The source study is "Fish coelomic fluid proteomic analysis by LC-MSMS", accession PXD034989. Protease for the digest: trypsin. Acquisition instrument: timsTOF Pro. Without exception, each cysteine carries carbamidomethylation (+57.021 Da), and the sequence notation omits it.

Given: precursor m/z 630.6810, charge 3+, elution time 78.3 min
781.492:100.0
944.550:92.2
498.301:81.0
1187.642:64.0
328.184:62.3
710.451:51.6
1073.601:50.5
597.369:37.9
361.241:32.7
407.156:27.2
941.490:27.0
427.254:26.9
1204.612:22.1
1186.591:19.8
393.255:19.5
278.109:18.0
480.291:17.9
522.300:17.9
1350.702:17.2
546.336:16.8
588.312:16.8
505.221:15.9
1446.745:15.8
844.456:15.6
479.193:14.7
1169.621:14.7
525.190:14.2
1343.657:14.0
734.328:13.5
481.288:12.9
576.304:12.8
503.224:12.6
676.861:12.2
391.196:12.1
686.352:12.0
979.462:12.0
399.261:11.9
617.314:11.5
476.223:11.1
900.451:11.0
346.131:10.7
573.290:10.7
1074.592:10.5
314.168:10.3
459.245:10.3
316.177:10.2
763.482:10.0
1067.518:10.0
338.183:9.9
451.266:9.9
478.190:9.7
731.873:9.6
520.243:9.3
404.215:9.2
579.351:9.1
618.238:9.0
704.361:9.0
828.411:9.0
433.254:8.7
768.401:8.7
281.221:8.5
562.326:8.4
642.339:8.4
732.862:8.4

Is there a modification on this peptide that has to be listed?
No modifications to list.

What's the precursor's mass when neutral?
By the relation M = (m/z − 1.00728) × 3, M is 1889.021 Da.

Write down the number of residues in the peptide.
16 residues long.

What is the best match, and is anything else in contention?
IVDVLYNEYALVHTIK (99%)

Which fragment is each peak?
361.241 y3, 498.301 y4, 597.369 y5, 710.451 y6, 781.492 y7, 944.550 y8, 1073.601 y9, 1187.642 y10, 1350.702 y11, 328.184 b3, 427.254 b4, 480.291 y4-18, 579.351 y5-18, 763.482 y7-18, 1169.621 y10-18, 1446.745 y12-17, 399.261 a4, 314.168 internal VDV, 338.183 internal VHT, 391.196 internal LYN, 407.156 internal YNE, 451.266 internal LVHT, 478.190 internal NEYA